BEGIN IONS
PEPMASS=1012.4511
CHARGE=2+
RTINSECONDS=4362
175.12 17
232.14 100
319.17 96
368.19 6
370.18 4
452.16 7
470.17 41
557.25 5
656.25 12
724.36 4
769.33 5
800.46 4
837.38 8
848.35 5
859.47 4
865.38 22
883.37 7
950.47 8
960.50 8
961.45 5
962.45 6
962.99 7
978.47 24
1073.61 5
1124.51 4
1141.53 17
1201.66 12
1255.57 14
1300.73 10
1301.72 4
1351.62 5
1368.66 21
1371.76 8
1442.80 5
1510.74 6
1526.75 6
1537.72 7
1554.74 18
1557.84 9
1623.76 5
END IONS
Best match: LNQENEHIYNLWC(+47.98)SGR - 0.90
PTMs: trioxidation on C13 | Chemical formula: C85H126N26O30S | Precursor error: +1.1 ppm | Protein match: PAT complex subunit CCDC47 (CCDC47, Q96A33) | Protein positions: 197-212 | Organism: Homo sapiens
Fragment annotation: y1 (175.12) | y2 (232.14) | y3 (319.17) | y4-H2O (452.16) | y4 (470.17) | y5 (656.25) | y6 (769.33) | a7 (837.38) | b7-NH3 (848.35) | b7 (865.38) | y7 (883.37) | a8 (950.47) | b8-NH3 (961.45) | b8-NH3 M+1 (962.45) | b8 (978.47) | b9 (1141.53) | b10 (1255.57) | b11-NH3 (1351.62) | b11 (1368.66) | a12 (1526.75) | b12-NH3 (1537.72) | b12 (1554.74)

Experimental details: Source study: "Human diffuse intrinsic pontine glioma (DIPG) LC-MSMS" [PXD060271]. The biological material was derived from Homo sapiens. Peptides were generated by digestion with trypsin. How were the spectra acquired? On Q Exactive HF, using HCD.